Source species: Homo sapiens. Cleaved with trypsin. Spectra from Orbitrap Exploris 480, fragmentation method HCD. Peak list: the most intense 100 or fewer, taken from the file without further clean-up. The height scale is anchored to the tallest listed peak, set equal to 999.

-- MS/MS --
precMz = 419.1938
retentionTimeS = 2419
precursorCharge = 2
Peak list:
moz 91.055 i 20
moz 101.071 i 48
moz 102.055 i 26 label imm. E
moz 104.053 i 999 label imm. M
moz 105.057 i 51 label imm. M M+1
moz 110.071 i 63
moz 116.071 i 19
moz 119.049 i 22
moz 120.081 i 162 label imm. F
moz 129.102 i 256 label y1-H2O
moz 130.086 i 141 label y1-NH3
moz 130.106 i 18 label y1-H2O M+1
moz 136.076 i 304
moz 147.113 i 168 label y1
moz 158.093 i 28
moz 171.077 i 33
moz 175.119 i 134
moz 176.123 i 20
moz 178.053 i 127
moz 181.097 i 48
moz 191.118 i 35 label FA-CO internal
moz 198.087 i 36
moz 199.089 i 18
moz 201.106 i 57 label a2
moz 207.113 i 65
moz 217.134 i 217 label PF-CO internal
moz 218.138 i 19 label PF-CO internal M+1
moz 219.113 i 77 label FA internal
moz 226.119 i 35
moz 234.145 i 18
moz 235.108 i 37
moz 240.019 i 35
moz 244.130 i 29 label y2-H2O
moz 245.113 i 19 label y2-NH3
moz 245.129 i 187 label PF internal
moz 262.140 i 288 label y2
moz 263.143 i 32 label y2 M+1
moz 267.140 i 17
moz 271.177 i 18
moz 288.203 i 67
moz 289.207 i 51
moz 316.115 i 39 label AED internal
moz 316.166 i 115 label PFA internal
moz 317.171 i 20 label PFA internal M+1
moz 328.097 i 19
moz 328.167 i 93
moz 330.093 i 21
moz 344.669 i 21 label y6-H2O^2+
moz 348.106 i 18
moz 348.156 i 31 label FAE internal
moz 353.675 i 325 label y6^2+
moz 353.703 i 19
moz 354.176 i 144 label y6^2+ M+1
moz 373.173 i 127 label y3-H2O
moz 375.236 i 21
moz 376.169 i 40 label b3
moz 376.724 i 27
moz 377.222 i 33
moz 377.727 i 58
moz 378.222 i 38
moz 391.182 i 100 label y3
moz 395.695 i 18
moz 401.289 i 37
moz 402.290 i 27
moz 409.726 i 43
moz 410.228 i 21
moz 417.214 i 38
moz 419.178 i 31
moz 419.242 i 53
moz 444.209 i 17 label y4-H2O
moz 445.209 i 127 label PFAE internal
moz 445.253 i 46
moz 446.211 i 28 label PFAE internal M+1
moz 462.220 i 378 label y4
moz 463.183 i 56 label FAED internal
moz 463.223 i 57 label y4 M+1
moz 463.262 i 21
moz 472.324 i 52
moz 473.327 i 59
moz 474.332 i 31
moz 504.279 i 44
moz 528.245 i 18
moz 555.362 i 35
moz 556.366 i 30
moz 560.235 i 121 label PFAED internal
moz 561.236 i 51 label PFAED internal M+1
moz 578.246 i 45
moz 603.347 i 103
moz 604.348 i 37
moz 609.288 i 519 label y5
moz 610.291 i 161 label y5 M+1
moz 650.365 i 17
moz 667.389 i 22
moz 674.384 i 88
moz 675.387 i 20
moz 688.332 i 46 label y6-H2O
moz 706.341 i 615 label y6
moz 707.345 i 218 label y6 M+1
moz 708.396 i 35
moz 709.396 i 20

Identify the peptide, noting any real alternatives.
MPFAEDK (confidence 0.99)